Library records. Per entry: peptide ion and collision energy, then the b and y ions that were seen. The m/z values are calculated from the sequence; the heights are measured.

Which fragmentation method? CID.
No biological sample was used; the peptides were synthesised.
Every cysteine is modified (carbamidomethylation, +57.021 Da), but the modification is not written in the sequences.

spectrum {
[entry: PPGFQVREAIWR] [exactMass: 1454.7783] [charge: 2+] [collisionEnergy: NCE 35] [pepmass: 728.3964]
M/Z,INTENSITY,Ion
252.1343,4,b3+
361.1983,18,y2+
399.2027,13,b4+
415.7352,2,y6++
456.2403,9,b8++
474.2823,15,y3+
491.7589,7,b9++
527.2612,9,b5+
529.2987,13,y8++
545.3195,91,y4+
548.3009,15,b10++
602.8329,11,y9++
626.3297,5,b6+
631.3436,100,y10++
641.3406,27,b11++
674.3621,36,y5+
679.8701,82,y11++
782.4308,18,b7+
830.4631,4,y6+
911.4734,56,b8+
929.5316,7,y7+
982.5105,13,b9+
1057.5901,4,y8+
1095.5946,25,b10+
1261.6801,5,y10+
1281.6738,76,b11+
}

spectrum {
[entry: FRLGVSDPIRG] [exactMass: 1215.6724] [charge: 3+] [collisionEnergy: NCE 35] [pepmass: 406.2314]
M/Z,INTENSITY,Ion
221.6423,86,y4++
232.1404,2,y2+
279.1557,22,y5++
287.1790,10,b5++
304.1768,7,b2+
322.6718,25,y6++
330.6950,13,b6++
345.2245,12,y3+
372.2060,1,y7++
388.2085,90,b7++
400.7167,16,y8++
436.7349,3,b8++
442.2773,100,y4+
457.2587,3,y9++
474.2823,2,b4+
557.3042,16,y5+
573.3508,31,b5+
644.3362,7,y6+
660.3828,9,b6+
775.4097,21,b7+
}

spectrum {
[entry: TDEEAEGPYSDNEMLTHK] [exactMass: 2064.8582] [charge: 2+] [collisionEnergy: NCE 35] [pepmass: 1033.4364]
M/Z,INTENSITY,Ion
346.1245,2,b3+
385.2194,7,y3+
475.1671,5,b4+
498.3035,5,y4+
546.2042,4,b5+
629.3439,10,y5+
667.8059,3,y11++
675.2468,9,b6+
696.3167,11,y12++
732.2682,6,b7+
758.3865,5,y6+
760.8380,6,y13++
796.3565,17,y14++
829.3210,2,b8+
860.8778,11,y15++
872.4294,24,y7+
925.3991,33,y16++
960.3836,3,b17++
982.9125,2,y17++
987.4564,14,y8+
992.3843,6,b9+
1074.4884,28,y9+
1079.4164,3,b10+
1194.4434,9,b11+
1237.5518,5,y10+
1308.4862,2,b12+
1334.6045,53,y11+
1391.6260,100,y12+
1437.5288,4,b13+
1520.6686,26,y13+
1568.5693,3,b14+
1591.7057,10,y14+
1681.6534,5,b15+
1782.7010,3,b16+
1919.7600,1,b17+
}

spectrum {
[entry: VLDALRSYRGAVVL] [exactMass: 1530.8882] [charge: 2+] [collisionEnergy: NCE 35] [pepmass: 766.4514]
M/Z,INTENSITY,Ion
328.1867,3,b3+
399.2238,2,b4+
510.8011,2,y9++
537.8063,12,b9++
566.3171,2,b10++
567.3431,2,y10++
601.8356,4,b11++
602.8617,100,y11++
614.3984,2,y6+
651.3699,9,b12++
660.3751,14,y12++
668.4090,6,b6+
700.9041,27,b13++
716.9172,2,y13++
777.4617,3,y7+
864.4938,13,y8+
918.5043,2,b8+
1074.6055,2,b9+
}

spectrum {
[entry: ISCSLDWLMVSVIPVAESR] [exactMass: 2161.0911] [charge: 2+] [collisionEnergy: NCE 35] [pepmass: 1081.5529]
M/Z,INTENSITY,Ion
391.1936,2,y3+
462.2307,4,y4+
561.2991,1,y5+
658.3519,100,y6+
676.2971,2,b6+
771.4359,63,y7+
862.3763,7,b7+
870.5043,23,y8+
957.5364,79,y9+
975.4604,19,b8+
1056.6047,28,y10+
1106.5009,8,b9+
1187.6453,46,y11+
1205.5693,28,b10+
1292.6013,5,b11+
1300.7294,16,y12+
1391.6698,9,b12+
1486.8086,17,y13+
1504.7538,23,b13+
1601.8356,4,y14+
1700.8750,1,b15+
}

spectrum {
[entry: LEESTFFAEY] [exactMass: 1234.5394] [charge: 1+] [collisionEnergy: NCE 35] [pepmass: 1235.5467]
M/Z,INTENSITY,Ion
372.1765,7,b3+
459.2086,3,b4+
529.2293,4,y4+
560.2562,10,b5+
676.2977,15,y5+
707.3246,30,b6+
777.3454,8,y6+
854.3931,31,b7+
864.3774,6,y7+
925.4302,56,b8+
993.4200,11,y8+
1054.4728,100,b9+
}

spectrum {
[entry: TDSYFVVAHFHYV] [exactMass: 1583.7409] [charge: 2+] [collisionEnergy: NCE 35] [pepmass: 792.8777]
M/Z,INTENSITY,Ion
281.1496,6,y2+
304.1139,3,b3+
418.2085,11,y3+
436.7243,2,y7++
467.1772,3,b4+
559.7927,7,y9++
565.2769,15,y4+
614.2457,7,b5+
641.3244,8,y10++
652.8066,69,b11++
684.8404,66,y11++
702.3358,35,y5+
713.3141,12,b6+
734.3383,100,b12++
742.3539,3,y12++
773.3729,56,y6+
812.3825,6,b7+
872.4413,56,y7+
883.4196,6,b8+
971.5098,35,y8+
1020.4785,17,b9+
1118.5781,27,y9+
1167.5470,14,b10+
1281.6415,3,y10+
1304.6058,24,b11+
1368.6736,2,y11+
}

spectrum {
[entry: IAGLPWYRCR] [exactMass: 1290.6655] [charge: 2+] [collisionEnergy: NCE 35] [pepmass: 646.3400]
M/Z,INTENSITY,Ion
185.1284,6,b2+
242.1499,55,b3+
335.1496,11,y2+
355.2340,6,b4+
420.7003,2,y5++
452.2867,6,b5+
469.2267,100,y6++
491.2507,4,y3+
525.7687,13,y7++
554.2795,40,y8++
589.7980,28,y9++
638.3661,47,b6+
654.3140,2,y4+
840.3934,6,y5+
937.4461,55,y6+
957.5305,9,b8+
1107.5516,4,y8+
1117.5612,9,b9+
}

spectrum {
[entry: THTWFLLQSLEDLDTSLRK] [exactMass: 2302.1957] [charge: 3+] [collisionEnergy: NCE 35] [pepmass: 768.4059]
M/Z,INTENSITY,Ion
239.1139,12,b2+
303.2139,6,y2+
340.1616,4,b3+
416.2980,5,y3+
474.2614,1,y8++
503.3300,3,y4+
526.2408,1,b4+
538.7828,1,y9++
604.3777,12,y5+
638.8408,2,y11++
673.3093,2,b5+
702.8701,3,y12++
719.4046,7,y6+
736.3644,2,b12++
759.4121,4,y13++
786.3933,2,b6+
815.9542,8,y14++
832.4887,4,y7+
850.4199,2,b14++
889.4883,16,y15++
899.4774,3,b7+
900.9438,2,b15++
947.5156,5,y8+
982.5280,88,y16++
1027.5360,2,b8+
1033.0519,100,y17++
1076.5582,4,y9+
1079.0524,3,b18++
1189.6423,1,y10+
1276.6743,3,y11+
}

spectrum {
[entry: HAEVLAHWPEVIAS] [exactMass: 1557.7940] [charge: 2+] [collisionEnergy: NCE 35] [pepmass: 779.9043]
M/Z,INTENSITY,Ion
338.1459,1,b3+
437.2143,2,b4+
472.7405,1,b8++
521.2668,1,b9++
550.2984,3,b5+
585.7881,11,b10++
615.3348,8,y6+
621.3355,12,b6+
635.3224,68,b11++
675.8563,2,y12++
691.8644,54,b12++
727.3830,100,b13++
758.3944,16,b7+
801.4141,4,y7+
938.4730,3,y8+
944.4737,13,b8+
1009.5101,4,y9+
1122.5942,3,y10+
1170.5691,2,b10+
1221.6626,1,y11+
1269.6375,8,b11+
1350.7052,2,y12+
}

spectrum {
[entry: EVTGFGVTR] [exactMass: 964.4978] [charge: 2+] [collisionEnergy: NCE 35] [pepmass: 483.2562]
M/Z,INTENSITY,Ion
175.1190,4,y1+
229.1183,7,b2+
276.1666,31,y2+
330.1660,2,b3+
369.2007,48,y7++
375.2350,7,y3+
387.1874,1,b4+
418.7349,3,y8++
432.2565,100,y4+
534.2559,5,b5+
579.3250,14,y5+
636.3464,19,y6+
690.3457,2,b7+
737.3940,26,y7+
791.3934,2,b8+
}

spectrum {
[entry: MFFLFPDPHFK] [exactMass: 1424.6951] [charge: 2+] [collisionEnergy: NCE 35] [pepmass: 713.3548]
M/Z,INTENSITY,Ion
279.1162,9,b2+
294.1812,3,y2+
426.1846,34,b3+
444.2242,3,y7++
528.2929,46,y4+
539.2687,20,b4+
566.7679,1,b9++
574.3004,19,y9++
640.3021,2,b10++
643.3198,4,y5+
647.8346,5,y10++
686.3371,47,b5+
740.3726,100,y6+
783.3898,2,b6+
887.4410,58,y7+
898.4167,8,b7+
1000.5251,18,y8+
1132.5284,5,b9+
1147.5935,11,y9+
1279.5969,4,b10+
}

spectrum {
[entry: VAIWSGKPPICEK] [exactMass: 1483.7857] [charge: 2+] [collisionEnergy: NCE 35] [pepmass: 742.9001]
M/Z,INTENSITY,Ion
276.1554,2,y2+
284.1969,11,b3+
372.1915,2,y6++
436.1860,23,y3+
464.7497,3,y8++
468.7687,3,b9++
470.2762,20,b4+
508.2657,7,y9++
525.3107,2,b10++
549.2701,8,y4+
557.3082,16,b5+
601.3054,95,y10++
605.3260,79,b11++
614.3297,23,b6+
646.3229,34,y5+
657.8474,52,y11++
669.8474,16,b12++
693.3659,43,y12++
839.4774,15,b8+
871.4706,16,y7+
928.4921,74,y8+
936.5302,2,b9+
1015.5241,100,y9+
1049.6143,16,b10+
1201.6034,44,y10+
1209.6449,10,b11+
1314.6875,5,y11+
1338.6875,11,b12+
}